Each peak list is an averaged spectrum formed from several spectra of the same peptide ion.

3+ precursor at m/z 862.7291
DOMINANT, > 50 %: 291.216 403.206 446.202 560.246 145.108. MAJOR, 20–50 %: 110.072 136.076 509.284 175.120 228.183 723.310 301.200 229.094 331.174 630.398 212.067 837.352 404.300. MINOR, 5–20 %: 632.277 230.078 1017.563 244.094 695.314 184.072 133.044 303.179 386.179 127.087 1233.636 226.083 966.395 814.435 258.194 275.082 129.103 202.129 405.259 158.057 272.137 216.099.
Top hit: [iTRAQ4plex]-GEDNYNEC[Carbamidomethyl]NITDLK[iTRAQ4plex]NDNNR
Probability: 0.99
Not ruled out: none found
Theoretical neutral mass: 2585.1656 Da; Residues whose order the peaks leave open: C8-I10, T11-D12, L13-K14, N15-D16
Annotated peaks: 133.044 is C(cam) immonium, 136.076 is Y immonium, 145.108 is cleaved tag, 175.120 is y1, 202.129 is b1, 216.099 is internal NE-CO, 226.083 is internal NE-H2O, 229.094 is internal NN, 230.078 is internal DN, 244.094 is internal NE, 272.137 is y2-NH3, 275.082 is internal C[Carbamidomethyl]N, 303.179 is a2, 331.174 is b2, 386.179 is y3-NH3, 403.206 is y3, 446.202 is b3, 509.284 is y7²⁺, 560.246 is b4, 632.277 is y5, 695.314 is a5, 723.310 is b5, 837.352 is b6, 966.395 is b7, 1017.563 is y7, 1233.636 is y9

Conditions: Species: Plasmodium falciparum. These are HCD spectra.